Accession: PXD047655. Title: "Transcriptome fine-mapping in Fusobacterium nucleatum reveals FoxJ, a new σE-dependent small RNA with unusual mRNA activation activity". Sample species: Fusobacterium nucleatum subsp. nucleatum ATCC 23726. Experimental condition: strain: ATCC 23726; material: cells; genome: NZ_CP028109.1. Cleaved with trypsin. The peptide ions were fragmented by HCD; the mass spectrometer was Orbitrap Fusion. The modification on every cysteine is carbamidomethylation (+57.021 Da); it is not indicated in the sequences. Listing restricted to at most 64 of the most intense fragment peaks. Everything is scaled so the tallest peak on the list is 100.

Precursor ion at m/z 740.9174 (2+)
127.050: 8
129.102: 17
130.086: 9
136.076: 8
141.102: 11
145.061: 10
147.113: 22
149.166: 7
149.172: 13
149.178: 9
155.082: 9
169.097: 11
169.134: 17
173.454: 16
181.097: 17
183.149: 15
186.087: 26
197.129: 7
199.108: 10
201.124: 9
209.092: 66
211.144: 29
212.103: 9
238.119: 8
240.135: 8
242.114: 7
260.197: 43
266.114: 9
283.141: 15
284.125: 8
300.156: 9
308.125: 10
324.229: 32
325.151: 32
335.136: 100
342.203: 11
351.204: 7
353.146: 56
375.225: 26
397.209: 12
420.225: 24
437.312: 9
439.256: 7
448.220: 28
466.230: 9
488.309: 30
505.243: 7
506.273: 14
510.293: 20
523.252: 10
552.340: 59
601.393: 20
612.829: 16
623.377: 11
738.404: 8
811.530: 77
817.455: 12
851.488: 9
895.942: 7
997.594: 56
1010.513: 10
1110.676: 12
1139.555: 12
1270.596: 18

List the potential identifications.
EPGSLGEPLLLDIK
Confidence: very high

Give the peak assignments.
129.102 [y1-H2O]; 130.086 [y1-NH3]; 147.113 [y1]; 199.108 [a2]; 209.092 [b2-H2O]; 242.114 [internal PGS]; 260.197 [y2]; 266.114 [b3-H2O]; 284.125 [b3]; 300.156 [internal LGE]; 324.229 [internal PLL]; 342.203 [internal LLD]; 353.146 [b4-H2O]; 375.225 [y3]; 397.209 [internal LGEP]; 437.312 [internal PLLL]; 466.230 [b5-H2O]; 488.309 [y4]; 523.252 [b6-H2O]; 552.340 [internal PLLLD]; 601.393 [y5]; 811.530 [y7]; 997.594 [y9]; 1110.676 [y10]